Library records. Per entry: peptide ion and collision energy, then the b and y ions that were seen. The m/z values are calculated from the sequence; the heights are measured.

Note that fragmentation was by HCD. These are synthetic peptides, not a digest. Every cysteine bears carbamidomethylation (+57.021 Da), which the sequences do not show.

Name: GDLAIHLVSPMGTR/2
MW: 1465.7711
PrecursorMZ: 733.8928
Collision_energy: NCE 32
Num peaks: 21
175.12 6 y1
286.14 49 b3
333.19 1 y3
357.18 58 b4
470.26 10 b5
499.27 61 y9^2
555.81 9 y10^2
561.28 21 y5
591.33 6 y11^2
607.32 30 b6
647.87 14 y12^2
648.31 47 y6
705.38 2 y13^2
720.40 22 b7
747.38 92 y7
819.47 11 b8
860.47 87 y8
906.50 3 b9
997.52 100 y9
1110.61 19 y10
1181.65 7 y11

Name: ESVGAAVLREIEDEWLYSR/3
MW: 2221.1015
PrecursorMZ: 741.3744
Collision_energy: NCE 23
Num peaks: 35
175.12 3 y1
217.08 9 b2
262.15 6 y2
316.15 4 b3
362.69 3 y5^2
425.21 23 y3
444.21 3 b5
484.73 1 y7^2
506.77 2 b10^2
515.25 1 b6
538.30 19 y4
563.32 1 b11^2
605.79 1 y9^2
627.84 2 b12^2
685.35 4 b13^2
724.38 21 y5
727.40 3 b8
748.36 15 y11^2
749.87 4 b14^2
804.90 35 y12^2
842.91 2 b15^2
853.42 7 y6
854.44 49 y13^2
889.96 84 y14^2
899.45 2 b16^2
925.48 27 y15^2
953.99 100 y16^2
968.45 15 y7
980.99 2 b17^2
1003.52 30 y17^2
1012.54 4 b10
1047.04 5 y18^2
1097.49 18 y8
1125.63 1 b11
1498.74 2 b14

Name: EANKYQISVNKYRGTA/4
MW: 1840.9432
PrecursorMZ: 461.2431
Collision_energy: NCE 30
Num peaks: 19
201.09 2 b2
332.51 2 y9^3
348.20 5 y6^2
404.23 5 y4
405.22 26 y7^2
454.75 18 y8^2
498.27 100 y9^2
509.95 5 y13^3
547.96 9 y14^3
554.81 46 y10^2
567.29 28 y5
571.64 2 y15^3
618.84 8 y11^2
695.38 14 y6
700.37 10 y12^2
764.42 2 y13^2
809.43 28 y7
908.49 4 y8
995.53 6 y9

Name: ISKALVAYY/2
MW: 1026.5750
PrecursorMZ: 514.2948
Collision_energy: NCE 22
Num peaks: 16
182.08 100 y1
201.12 7 b2
329.22 2 b3
342.23 5 b7^2
345.14 57 y2
400.26 3 b4
416.18 12 y3
423.76 19 b8^2
513.34 12 b5
515.25 8 y4
612.41 28 b6
683.45 71 b7
699.37 1 y6
827.47 12 y7
846.51 72 b8
914.50 19 y8

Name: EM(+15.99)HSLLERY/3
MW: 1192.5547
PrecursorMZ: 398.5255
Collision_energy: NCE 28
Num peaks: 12
182.08 10 y1
290.66 6 y4^2
338.18 16 y2
414.14 3 b3
459.25 2 y7^2
467.22 100 y3
501.18 5 b4
532.76 3 y8^2
580.31 61 y4
614.26 2 b5
693.39 3 y5
780.43 3 y6

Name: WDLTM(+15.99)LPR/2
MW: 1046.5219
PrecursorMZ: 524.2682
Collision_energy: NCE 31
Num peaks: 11
175.12 13 y1
272.17 53 y2
302.11 59 b2
373.72 5 y6^2
385.26 29 y3
415.20 6 b3
516.25 24 b4
532.29 37 y4
633.34 85 y5
746.42 95 y6
861.45 100 y7

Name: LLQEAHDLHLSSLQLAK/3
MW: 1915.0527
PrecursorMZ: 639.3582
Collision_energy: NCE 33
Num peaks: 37
147.11 59 y1
218.15 60 y2
227.18 74 b2
331.23 46 y3
355.23 26 b3
459.29 17 y4
484.28 10 b4
498.80 31 y9^2
529.27 46 b9^2
555.34 33 y10^2
572.38 10 y5
585.82 10 b10^2
612.85 16 y11^2
629.33 9 b11^2
659.41 24 y6
672.85 24 b12^2
681.38 60 y12^2
692.37 6 b6
716.90 66 y13^2
729.39 9 b13^2
746.44 100 y7
781.42 74 y14^2
793.42 27 b14^2
807.40 33 b7
845.45 80 y15^2
849.96 4 b15^2
859.52 74 y8
885.48 3 b16^2
901.99 30 y16^2
920.48 20 b8
996.58 27 y9
1057.54 7 b9
1109.67 14 y10
1224.69 14 y11
1344.69 4 b12
1361.75 4 y12
1432.79 3 y13

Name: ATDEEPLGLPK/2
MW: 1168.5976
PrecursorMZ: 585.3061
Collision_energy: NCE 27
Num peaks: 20
147.11 3 y1
173.09 42 b2
244.17 57 y2
288.12 11 b3
312.71 3 y6^2
357.25 5 y3
414.27 12 y4
417.16 12 b4
499.26 4 y9^2
527.36 3 y5
546.20 10 b5
549.79 11 y10^2
624.41 100 y6
753.45 33 y7
756.34 2 b7
813.36 2 b8
882.49 28 y8
926.45 9 b9
997.52 78 y9
1098.57 3 y10

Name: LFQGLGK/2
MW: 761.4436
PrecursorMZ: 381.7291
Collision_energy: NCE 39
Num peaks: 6
147.11 45 y1
204.13 100 y2
317.22 20 y3
374.24 41 y4
502.30 7 y5
649.37 8 y6

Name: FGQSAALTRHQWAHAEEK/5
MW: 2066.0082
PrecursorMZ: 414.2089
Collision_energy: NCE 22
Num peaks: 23
147.11 3 y1
205.10 5 b2
276.16 7 y2
307.15 2 y5^2
333.16 6 b3
342.67 2 y6^2
420.19 14 b4
435.71 2 y7^2
464.90 40 y11^3
476.24 8 y4
491.22 12 b5
499.74 4 y8^2
502.59 64 y12^3
526.27 100 y13^3
549.95 12 y14^3
562.26 4 b6
578.96 35 y15^3
613.29 5 y5
684.33 4 y6
696.84 7 y11^2
753.38 3 y12^2
788.90 3 y13^2
870.41 2 y7

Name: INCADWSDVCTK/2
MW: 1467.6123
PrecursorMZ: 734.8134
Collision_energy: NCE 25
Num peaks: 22
147.11 8 y1
228.13 56 b2
248.16 15 y2
388.16 48 b3
408.19 43 y3
459.20 11 b4
507.26 19 y4
574.23 19 b5
621.25 60 y10^2
622.29 23 y5
678.27 44 y11^2
709.32 92 y6
760.31 11 b6
847.34 3 b7
895.40 66 y7
962.37 5 b8
1010.42 100 y8
1061.44 7 b9
1081.46 76 y9
1221.47 3 b10
1241.49 83 y10
1355.54 10 y11